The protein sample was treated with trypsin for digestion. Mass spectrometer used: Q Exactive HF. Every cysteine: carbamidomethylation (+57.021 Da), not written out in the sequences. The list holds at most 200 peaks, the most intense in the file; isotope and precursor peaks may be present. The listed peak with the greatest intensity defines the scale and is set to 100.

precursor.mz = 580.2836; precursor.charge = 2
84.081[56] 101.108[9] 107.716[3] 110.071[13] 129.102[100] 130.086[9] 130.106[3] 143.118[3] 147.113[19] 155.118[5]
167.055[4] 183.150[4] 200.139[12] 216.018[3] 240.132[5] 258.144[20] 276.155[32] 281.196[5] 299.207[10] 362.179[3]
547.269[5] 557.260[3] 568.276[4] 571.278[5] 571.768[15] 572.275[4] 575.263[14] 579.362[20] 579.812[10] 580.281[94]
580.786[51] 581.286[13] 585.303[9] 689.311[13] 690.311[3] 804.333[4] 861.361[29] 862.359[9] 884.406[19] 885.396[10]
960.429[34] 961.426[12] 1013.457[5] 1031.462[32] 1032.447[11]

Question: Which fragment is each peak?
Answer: y1-H2O (129.102), precursor++ (580.281), Imm-K-NH3 (84.081), precursor++ M+1 (580.786), y9 (960.429), y10 (1031.462), y2 (276.155), y8 (861.361), y2-H2O (258.144), b9 (884.406), y1 (147.113), precursor-NH3++ (571.768), y5 (575.263), y6 (689.311), precursor++ M+2 (581.286), y9 M+1 (961.426), b2 (200.139), b3 (299.207), b6 (585.303), y1-NH3 (130.086), a1 (101.108), y8 M+1 (862.359), b10 (1013.457), b3-H2O (281.196), precursor-H2O++ (571.278), y7 (804.333), b6-NH3 (568.276), y1-H2O M+1 (130.106), y6 M+1 (690.311), y5-H2O (557.260)

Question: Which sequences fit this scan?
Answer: KAVGDNPSDEK (secure, 99%)